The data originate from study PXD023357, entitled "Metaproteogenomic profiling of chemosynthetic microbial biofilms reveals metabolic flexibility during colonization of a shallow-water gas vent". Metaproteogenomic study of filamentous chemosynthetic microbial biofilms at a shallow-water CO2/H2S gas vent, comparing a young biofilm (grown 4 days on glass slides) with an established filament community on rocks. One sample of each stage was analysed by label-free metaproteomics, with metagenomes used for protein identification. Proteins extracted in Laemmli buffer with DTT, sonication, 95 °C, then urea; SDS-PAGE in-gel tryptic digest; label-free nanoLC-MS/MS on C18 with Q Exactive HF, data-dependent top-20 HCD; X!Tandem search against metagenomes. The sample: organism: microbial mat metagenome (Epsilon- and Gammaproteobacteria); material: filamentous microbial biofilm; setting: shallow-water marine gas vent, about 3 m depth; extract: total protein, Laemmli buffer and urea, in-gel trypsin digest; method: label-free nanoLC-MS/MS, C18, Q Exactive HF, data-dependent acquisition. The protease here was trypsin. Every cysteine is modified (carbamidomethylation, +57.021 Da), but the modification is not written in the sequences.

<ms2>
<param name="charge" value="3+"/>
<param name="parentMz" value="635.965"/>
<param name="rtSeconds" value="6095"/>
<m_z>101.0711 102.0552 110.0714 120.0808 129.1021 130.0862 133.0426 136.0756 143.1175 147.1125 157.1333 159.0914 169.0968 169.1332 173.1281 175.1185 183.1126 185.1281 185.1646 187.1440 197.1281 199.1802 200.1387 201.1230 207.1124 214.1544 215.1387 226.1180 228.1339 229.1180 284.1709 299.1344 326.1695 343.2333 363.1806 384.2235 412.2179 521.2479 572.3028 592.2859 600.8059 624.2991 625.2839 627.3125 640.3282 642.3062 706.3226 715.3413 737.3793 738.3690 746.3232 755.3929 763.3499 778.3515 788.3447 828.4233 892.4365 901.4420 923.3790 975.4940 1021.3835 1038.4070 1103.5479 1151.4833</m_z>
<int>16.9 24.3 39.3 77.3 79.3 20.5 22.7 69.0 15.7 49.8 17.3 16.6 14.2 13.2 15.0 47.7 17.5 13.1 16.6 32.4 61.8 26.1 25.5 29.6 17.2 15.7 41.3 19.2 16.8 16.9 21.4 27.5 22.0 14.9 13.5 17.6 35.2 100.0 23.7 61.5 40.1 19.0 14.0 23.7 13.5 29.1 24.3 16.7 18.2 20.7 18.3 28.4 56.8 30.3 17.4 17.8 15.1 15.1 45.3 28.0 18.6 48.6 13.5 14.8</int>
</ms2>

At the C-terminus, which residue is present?
Arginine [R].

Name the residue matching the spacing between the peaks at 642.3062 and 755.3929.
With a residue mass of 113.0841, leucine or isoleucine (L/I) matches the gap of 113.0867.

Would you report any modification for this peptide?
No reportable modification.

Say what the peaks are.
y1 175.1185
y3 363.1806
y5 521.2479
y6 592.2859
y7 706.3226
y8 763.3499
y9 923.3790
y10 1038.4070
y11 1151.4833
b2 215.1387
b6 642.3062
b7 755.3929
y8-NH3 746.3232
y10-NH3 1021.3835
b2-H2O 197.1281
b3-H2O 326.1695
b6-H2O 624.2991
b6-NH3 625.2839
b7-H2O 737.3793
b7-NH3 738.3690
a2 187.1440
internal NI-CO 200.1387
internal LD-CO 201.1230
internal NI 228.1339
internal LD 229.1180
internal PSN 299.1344
internal PSNI 412.2179
internal PSNILD 640.3282
imm E 102.0552
imm C(cam) 133.0426

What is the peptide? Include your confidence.
  LTEPSNILDCGNAGTGMR [99%]

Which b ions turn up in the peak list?
b2, b6 and b7.

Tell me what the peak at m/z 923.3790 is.
You are looking at y9 at m/z 923.3790, which corresponds to the last 9 residues (CGNAGTGMR), charge 1+.

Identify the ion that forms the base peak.
The m/z 521.2479 peak is y5, meaning the last 5 residues (GTGMR), charge 1+.